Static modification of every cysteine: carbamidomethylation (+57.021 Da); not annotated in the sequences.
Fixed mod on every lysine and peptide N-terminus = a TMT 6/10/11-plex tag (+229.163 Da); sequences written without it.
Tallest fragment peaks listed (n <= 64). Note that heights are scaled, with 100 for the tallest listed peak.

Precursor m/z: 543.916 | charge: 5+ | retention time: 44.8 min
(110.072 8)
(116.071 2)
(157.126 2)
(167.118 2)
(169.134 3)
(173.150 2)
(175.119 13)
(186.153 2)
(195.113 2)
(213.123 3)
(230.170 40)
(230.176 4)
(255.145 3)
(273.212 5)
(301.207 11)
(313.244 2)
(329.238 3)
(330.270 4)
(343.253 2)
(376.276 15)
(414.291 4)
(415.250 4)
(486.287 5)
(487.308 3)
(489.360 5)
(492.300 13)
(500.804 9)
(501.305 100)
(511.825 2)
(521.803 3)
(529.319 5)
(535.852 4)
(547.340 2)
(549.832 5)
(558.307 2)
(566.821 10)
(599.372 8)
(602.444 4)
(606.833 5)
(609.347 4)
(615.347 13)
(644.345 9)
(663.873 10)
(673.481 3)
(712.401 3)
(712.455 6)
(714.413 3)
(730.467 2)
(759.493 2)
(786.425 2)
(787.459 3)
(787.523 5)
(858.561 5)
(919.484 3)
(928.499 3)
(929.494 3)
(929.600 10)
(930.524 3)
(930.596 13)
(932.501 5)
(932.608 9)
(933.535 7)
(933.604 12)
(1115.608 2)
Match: ALDDKPPPPPPPVGNRPSIHR
Assignment confidence: 99%
Modified residues: only the fixed ones; Bond coverage: 12 of 20; Taxon: Homo sapiens; Measured neutral mass: 2714.544 Da; Order not fixed by the main ion series: P12-R16, P17-H20
Annotated peaks:
mz,ion
110.072,immonium H
167.118,PP-CO internal
175.119,y1
195.113,PP internal
230.170,tag ion
273.212,a1
301.207,b1
414.291,b2
492.300,b5-H2O++
501.305,b5++
529.319,b3
549.832,b6++
558.307,y10-NH3++
566.821,y10++
606.833,y11-NH3++
609.347,y5
615.347,y11++
644.345,b4
663.873,y12++
712.401,y13++
919.484,y8-NH3
1115.608,y10-NH3

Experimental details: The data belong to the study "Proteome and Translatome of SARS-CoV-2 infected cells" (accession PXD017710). Sample origin: Homo sapiens. Experimental condition: run type: fraction series; material: cells; fraction: 7. The peptides result from digestion with trypsin. Tandem mass spectra were obtained on Q Exactive HF by means of HCD fragmentation.